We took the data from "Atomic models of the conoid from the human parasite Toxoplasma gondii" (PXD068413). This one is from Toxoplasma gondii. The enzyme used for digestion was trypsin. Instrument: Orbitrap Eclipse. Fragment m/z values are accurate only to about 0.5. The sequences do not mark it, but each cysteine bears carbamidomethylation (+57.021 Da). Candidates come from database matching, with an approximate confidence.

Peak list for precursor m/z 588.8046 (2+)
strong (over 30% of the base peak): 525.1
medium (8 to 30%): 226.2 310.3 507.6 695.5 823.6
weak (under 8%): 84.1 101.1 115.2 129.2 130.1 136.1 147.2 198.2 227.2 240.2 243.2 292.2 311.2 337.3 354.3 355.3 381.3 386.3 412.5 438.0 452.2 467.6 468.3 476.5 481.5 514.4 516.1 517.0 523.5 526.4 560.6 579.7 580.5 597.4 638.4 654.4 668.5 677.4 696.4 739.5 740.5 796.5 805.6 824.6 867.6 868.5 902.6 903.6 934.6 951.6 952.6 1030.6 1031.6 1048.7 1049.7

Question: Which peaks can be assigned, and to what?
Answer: 147.2 y1, 310.3 y2, 381.3 y3, 523.5 y5, 695.5 y7, 823.6 y8, 951.6 y9, 476.5 y9^2+, 1048.7 y10, 525.1 y10^2+, 560.6 y11^2+, 129.2 b2, 226.2 b3, 354.3 b4, 654.4 b7, 796.5 b9, 867.6 b10, 934.6 y9-NH3, 101.1 a2, 198.2 a3, 136.1 immonium Y, 355.3 b4 isotope, 696.4 y7 isotope, 824.6 y8 isotope, 868.5 b10 isotope, 952.6 y9 isotope, 1049.7 y10 isotope

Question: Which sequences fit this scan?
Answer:
1. GAPQKGDAAAYK, 0.99

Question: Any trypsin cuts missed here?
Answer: Yes: after K5 (1 in all).

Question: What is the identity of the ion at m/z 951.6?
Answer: Ion: y9. m/z: 951.6. Corresponds to the last 9 residues (QKGDAAAYK), charge 1+.